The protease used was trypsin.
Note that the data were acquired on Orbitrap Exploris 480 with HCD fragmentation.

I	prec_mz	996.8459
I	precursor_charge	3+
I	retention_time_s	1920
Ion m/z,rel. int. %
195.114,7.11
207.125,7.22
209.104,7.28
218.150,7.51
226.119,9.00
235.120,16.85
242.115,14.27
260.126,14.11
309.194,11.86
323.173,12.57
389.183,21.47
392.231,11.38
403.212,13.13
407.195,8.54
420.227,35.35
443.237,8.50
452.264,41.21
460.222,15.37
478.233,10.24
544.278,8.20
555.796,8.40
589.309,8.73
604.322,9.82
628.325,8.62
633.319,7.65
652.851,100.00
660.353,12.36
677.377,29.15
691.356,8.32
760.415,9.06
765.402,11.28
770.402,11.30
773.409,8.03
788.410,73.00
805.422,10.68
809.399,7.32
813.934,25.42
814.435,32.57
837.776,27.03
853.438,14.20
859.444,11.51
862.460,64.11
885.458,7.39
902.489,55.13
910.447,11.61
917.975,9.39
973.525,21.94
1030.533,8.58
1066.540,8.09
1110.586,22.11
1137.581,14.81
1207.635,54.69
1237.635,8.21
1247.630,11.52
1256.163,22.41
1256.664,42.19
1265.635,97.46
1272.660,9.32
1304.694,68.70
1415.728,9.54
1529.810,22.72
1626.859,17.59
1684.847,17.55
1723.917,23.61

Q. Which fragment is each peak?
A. y12++ 652.851 | b13 1265.635 | y7-NH3 788.410 | y12 1304.694 | y16++ 862.460 | y8 902.489 | y11 1207.635 | y24++ M+1 1256.664 | y4 452.264 | internal QPPP 420.227 | y15++ M+1 814.435 | y6 677.377 | y15++ 813.934 | y16 1723.917 | y14 1529.810 | y24++ 1256.163 | y10 1110.586 | y9 973.525 | b4-H2O 389.183 | y15 1626.859 | b17 1684.847 | internal PH 235.120 | b5-H2O 460.222 | b12 1137.581 | b3-H2O 242.115 | b3 260.126 | internal APPH 403.212 | internal QPP 323.173 | y6-NH3 660.353 | b9 910.447 | b13-H2O 1247.630 | y14++ 765.402 | b5 478.233 | y11++ 604.322 | y27++ 1415.728 | y17-NH3++ 917.975 | internal QP 226.119 | internal PPHTGV 589.309 | internal PQPPHA 628.325 | b4 407.195 | y8-NH3++ 443.237 | y10++ 555.796 | a13 1237.635 | b11 1066.540 | b13++ 633.319 | y2 218.150 | y8-NH3 885.458 | b8 809.399 | internal HA 209.104 | internal PH-CO 207.125 | internal PP 195.114

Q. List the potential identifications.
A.
* SATFAPPHTGVAQPPPQPPHAPQPQPHAK (almost certain, 99%)

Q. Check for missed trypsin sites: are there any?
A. Count: 0.